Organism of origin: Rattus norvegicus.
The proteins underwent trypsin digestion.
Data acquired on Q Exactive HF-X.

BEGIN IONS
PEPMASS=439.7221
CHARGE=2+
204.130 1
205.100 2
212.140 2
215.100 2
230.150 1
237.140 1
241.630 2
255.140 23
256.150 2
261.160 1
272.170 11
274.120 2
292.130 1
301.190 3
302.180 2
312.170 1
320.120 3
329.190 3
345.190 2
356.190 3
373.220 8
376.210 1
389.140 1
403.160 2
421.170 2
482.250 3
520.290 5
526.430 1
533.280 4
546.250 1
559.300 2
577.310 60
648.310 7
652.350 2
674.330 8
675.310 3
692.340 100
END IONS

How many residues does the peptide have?
8 amino acid residues.

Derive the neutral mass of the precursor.
The m/z less the proton mass (1.00728), all multiplied by 2, is 877.430 Da.

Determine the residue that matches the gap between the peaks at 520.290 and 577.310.
The gap amounts to 57.020; the matching residue is glycine (G) at residue mass 57.021.

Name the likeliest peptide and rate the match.
1. SVDGFTPR, probability 99%

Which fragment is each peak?
272.170,y2
373.220,y3
520.290,y4
577.310,y5
692.340,y6
356.190,y3-NH3
559.300,y5-H2O
674.330,y6-H2O
675.310,y6-NH3
421.170,int DGFT

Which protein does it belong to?
Carbamoyl-phosphate synthase [ammonia], mitochondrial (Cps1, P07756), residues 819 to 826.

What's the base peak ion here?
What appears at m/z 692.340 is y6, namely the last 6 residues (DGFTPR), charge 1+.

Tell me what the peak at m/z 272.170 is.
The ion observed at m/z 272.170 is y2. It represents the last 2 residues (PR), charge 1+.